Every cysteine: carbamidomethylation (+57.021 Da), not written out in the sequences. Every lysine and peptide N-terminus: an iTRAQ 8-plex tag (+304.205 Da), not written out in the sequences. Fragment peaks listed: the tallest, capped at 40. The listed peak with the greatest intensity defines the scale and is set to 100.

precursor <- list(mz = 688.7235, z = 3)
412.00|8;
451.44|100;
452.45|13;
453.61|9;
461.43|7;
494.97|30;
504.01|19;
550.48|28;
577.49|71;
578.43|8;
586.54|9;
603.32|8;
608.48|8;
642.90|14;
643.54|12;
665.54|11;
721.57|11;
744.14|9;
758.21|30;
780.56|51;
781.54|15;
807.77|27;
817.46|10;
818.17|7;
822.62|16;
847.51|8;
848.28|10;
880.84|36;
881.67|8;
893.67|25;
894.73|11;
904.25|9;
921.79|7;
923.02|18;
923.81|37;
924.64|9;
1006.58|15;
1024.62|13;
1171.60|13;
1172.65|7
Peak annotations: 451.44: y1; 550.48: y2; 665.54: y3; 780.56: y4; 893.67: y5; 461.43: b2; 608.48: b3; 721.57: b4; 822.62: b5; 412.00: b5^2; 923.81: b6; 1024.62: b7; 1171.60: b8; 586.54: b8^2; 642.90: b9^2; 758.21: b11^2; 807.77: b12^2; 504.01: b7-H2O^2; 577.49: b8-H2O^2; 452.45: y1+i; 781.54: y4+i; 894.73: y5+i; 924.64: b6+i; 1172.65: b8+i
Matches:
1) GVM(ox)LTTTFLDDVK | 99%
Elemental formula: C78[13C]14H154N20[15N]2O28S | Error: +2.5 ppm | Share of listed intensity explained: 73% | Neutral mass: 2063.149 Da | Stretches of unproven order: G1-V2

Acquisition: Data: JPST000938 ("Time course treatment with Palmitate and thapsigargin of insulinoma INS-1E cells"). The material is from Rattus rattus. Sample details: material: INS-1E insulinoma cells; strain: INS-1E. Protease for the digest: trypsin. Instrument used: LTQ Orbitrap Velos. Fragmentation used: CID. Fragment tolerance: 0.5 m/z.